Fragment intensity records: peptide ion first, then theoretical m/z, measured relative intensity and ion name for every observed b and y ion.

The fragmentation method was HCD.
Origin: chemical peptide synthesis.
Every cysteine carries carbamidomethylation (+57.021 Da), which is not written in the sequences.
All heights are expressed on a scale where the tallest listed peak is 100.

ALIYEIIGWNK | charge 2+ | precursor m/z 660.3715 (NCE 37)
147.113:9 (y1)
185.128:100 (b2)
261.156:62 (y2)
298.213:26 (b3)
447.235:25 (y3)
461.276:3 (b4)
504.257:81 (y4)
590.318:6 (b5)
617.341:42 (y5)
730.425:23 (y6)
859.467:19 (y7)
1022.531:24 (y8)
1135.615:5 (y9)

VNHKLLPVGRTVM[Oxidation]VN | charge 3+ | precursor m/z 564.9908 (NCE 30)
133.061:61 (y1)
214.119:9 (b2)
232.129:18 (y2)
296.682:5 (b5++)
351.178:19 (b3)
353.224:49 (b6++)
368.195:3 (y6++)
379.165:2 (y3)
401.750:18 (b7++)
451.285:18 (b8++)
479.272:15 (b4)
494.766:20 (y9++)
557.846:3 (b10++)
592.357:33 (b5)
608.370:5 (b11++)
657.904:23 (b12++)
671.897:2 (y12++)
705.441:48 (b6)
731.422:100 (b13++)
740.427:6 (y13++)
780.956:26 (b14++)
792.403:17 (y7)
797.448:2 (y14++)
891.472:6 (y8)
988.524:14 (y9)
1214.693:1 (y11)

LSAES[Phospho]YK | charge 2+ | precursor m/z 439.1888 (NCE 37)
147.113:77 (y1)
201.123:71 (b2)
310.176:100 (y2)
339.131:5 (y5++)
477.174:7 (y3)
677.254:8 (y5)
764.286:21 (y6)

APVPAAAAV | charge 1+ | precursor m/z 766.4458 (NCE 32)
169.097:53 (b2)
189.123:8 (y2)
260.160:2 (y3)
268.166:20 (b3)
331.198:6 (y4)
365.218:16 (b4)
402.235:2 (y5)
436.255:19 (b5)
499.287:100 (y6)
507.293:23 (b6)
578.330:24 (b7)
598.356:3 (y7)
649.367:12 (b8)
695.409:1 (y8)

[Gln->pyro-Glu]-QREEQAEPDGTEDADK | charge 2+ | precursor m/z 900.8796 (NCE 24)
147.113:27 (y1)
262.140:16 (y2)
268.140:2 (b2)
333.177:42 (y3)
397.183:4 (b3)
448.204:16 (y4)
526.226:12 (b4)
577.246:4 (y5)
654.284:7 (b5)
678.294:2 (y6)
725.321:11 (b6)
735.316:75 (y7)
850.342:2 (y8)
854.364:100 (b7)
947.395:76 (y9)
1066.444:64 (b9)
1076.438:6 (y10)
1123.465:3 (b10)
1147.475:5 (y11)
1224.513:4 (b11)
1275.534:3 (y12)
1353.555:7 (b12)
1468.582:19 (b13)
1539.619:8 (b14)
1654.646:18 (b15)

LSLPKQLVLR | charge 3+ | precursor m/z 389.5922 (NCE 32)
175.119:33 (y1)
201.123:24 (b2)
288.203:24 (y2)
378.758:27 (y6++)
387.271:30 (y3)
427.285:98 (y7++)
483.827:7 (y8++)
500.355:53 (y4)
527.343:6 (y9++)
628.414:100 (y5)
667.414:5 (b6)
756.509:36 (y6)
853.562:50 (y7)

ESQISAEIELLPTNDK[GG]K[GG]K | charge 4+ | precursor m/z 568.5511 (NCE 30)
147.113:3 (y1)
345.140:5 (b3)
389.251:1 (y2)
458.225:3 (b4)
481.257:3 (y6++)
529.783:100 (y7++)
545.257:2 (b5)
586.325:24 (y8++)
616.294:4 (b6)
631.389:3 (y3)
642.867:7 (y9++)
707.388:7 (y10++)
745.336:10 (b7)
763.930:3 (y11++)
858.420:3 (b8)
860.458:5 (y5)
961.506:5 (y6)
987.463:3 (b9)
1058.559:21 (y7)
1171.643:1 (y8)

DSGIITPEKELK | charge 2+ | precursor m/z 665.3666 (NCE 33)
147.113:15 (y1)
203.066:9 (b2)
260.088:57 (b3)
260.197:19 (y2)
372.219:10 (y6++)
373.172:69 (b4)
389.239:6 (y3)
422.742:6 (y7++)
479.284:8 (y8++)
486.256:10 (b5)
517.334:14 (y4)
535.826:5 (y9++)
564.337:14 (y10++)
587.304:7 (b6)
607.853:9 (y11++)
646.377:4 (y5)
743.430:92 (y6)
844.477:93 (y7)
957.562:100 (y8)
1070.536:10 (b10)
1127.667:7 (y10)
1183.620:5 (b11)

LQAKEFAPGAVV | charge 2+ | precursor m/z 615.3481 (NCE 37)
118.086:19 (y1)
217.155:90 (y2)
242.150:100 (b2)
288.192:1 (y3)
313.187:31 (b3)
345.213:3 (y4)
394.719:6 (b7++)
441.282:6 (b4)
442.266:55 (y5)
443.245:9 (b8++)
471.756:21 (b9++)
507.274:4 (b10++)
513.303:6 (y6)
570.325:18 (b5)
660.372:3 (y7)
717.393:13 (b6)
788.430:57 (b7)
885.483:4 (b8)
917.509:1 (y9)
942.504:34 (b9)
988.546:3 (y10)
1013.541:51 (b10)
1112.610:1 (b11)

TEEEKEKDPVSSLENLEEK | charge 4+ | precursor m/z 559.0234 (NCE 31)
147.113:31 (y1)
203.103:56 (y3++)
231.098:72 (b2)
259.645:3 (y4++)
276.155:37 (y2)
316.666:3 (y5++)
360.140:16 (b3)
362.837:2 (b9+++)
381.187:3 (y6++)
405.198:34 (y3)
437.729:6 (y7++)
453.881:2 (b12+++)
489.183:7 (b4)
495.225:11 (b8++)
518.282:35 (y4)
524.761:2 (y9++)
543.751:9 (b9++)
593.285:16 (b10++)
632.325:97 (y5)
636.801:13 (b11++)
653.313:6 (b17+++)
668.332:6 (y17+++)
680.317:43 (b12++)
696.327:3 (b18+++)
736.859:20 (b13++)
761.368:100 (y6)
801.381:14 (b14++)
858.402:15 (b15++)
874.452:16 (y7)
937.473:2 (y16++)
961.484:9 (y8)
989.442:9 (b8)
1048.516:11 (y9)
1185.563:3 (b10)